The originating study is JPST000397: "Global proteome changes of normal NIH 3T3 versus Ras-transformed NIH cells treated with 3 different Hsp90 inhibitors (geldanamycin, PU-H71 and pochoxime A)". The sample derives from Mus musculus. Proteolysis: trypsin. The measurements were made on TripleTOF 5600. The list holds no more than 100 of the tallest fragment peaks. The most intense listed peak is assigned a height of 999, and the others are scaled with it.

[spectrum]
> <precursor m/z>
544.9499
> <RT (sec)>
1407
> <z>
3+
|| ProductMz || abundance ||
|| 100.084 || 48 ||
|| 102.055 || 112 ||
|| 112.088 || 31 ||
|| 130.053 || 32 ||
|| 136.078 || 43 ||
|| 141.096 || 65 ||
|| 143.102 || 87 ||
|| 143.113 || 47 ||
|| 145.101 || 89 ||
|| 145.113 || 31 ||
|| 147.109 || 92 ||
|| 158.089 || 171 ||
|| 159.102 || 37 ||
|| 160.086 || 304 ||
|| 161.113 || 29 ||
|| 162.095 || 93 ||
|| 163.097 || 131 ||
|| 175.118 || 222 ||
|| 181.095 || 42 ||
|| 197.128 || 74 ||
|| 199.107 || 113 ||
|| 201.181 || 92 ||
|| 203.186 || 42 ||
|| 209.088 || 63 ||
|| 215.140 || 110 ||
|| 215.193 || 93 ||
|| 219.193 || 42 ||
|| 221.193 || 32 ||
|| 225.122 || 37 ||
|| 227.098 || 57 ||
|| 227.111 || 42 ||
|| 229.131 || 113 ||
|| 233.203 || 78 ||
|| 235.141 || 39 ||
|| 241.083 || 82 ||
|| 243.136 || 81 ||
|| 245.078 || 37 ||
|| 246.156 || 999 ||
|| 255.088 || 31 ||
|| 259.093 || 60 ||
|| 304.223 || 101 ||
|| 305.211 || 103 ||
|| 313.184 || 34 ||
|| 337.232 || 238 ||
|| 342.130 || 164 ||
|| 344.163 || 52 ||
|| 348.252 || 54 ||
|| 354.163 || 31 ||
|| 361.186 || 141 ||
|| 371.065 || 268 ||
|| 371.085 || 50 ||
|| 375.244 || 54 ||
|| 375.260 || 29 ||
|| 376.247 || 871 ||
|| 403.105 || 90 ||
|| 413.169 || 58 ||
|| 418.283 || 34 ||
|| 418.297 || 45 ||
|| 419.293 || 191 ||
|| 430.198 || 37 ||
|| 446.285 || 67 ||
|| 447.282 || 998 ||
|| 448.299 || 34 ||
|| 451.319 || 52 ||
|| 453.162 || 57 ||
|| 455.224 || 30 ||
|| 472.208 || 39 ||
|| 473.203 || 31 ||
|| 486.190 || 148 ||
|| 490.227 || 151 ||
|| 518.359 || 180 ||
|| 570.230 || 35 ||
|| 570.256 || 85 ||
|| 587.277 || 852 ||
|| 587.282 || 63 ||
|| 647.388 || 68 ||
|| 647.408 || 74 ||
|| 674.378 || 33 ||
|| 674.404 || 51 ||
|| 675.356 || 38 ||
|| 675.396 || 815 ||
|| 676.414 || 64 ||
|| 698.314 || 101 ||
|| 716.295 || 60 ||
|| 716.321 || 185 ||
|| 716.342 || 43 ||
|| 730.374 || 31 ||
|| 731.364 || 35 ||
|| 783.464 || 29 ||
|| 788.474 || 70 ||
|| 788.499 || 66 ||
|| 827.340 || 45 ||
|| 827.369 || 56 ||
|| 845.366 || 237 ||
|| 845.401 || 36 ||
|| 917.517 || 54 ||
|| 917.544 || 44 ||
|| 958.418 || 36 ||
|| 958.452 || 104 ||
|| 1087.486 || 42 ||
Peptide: [+304.2054]-AAVELEEPEDAR
Match probability: 0.99
Could also be: none found
Modified residues: an iTRAQ 8-plex tag on the N-terminus
Molecular formula: C62[13C]7H113N18[15N]O26
Calculated monoisotopic mass: 1631.8309 Da
Precursor error: -1.9 ppm
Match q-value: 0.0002
Source protein: Pre-mRNA-processing factor 6 (Prpf6, Q91YR7)
Position in protein: 409-420
Species: Mus musculus
Order not shown by the fragments: none
Ions assigned:
102.055: immonium E
112.088: immonium R-NH3
175.118: y1
181.095: y3 2+
229.131: y2-NH3
241.083: int EE-H2O
245.078: int ED
246.156: y2
259.093: int EE
305.211: intact tag
342.130: int PED
344.163: y3-NH3
348.252: a1
361.186: y3
376.247: b1
419.293: a2
447.282: b2
472.208: y4-H2O
473.203: y4-NH3
490.227: y4
518.359: a3
570.256: y5-NH3
587.277: y5
675.396: b4
698.314: y6-H2O
716.321: y6
788.474: b5
827.340: y7-H2O
845.366: y7
917.517: b6
958.452: y8
1087.486: y9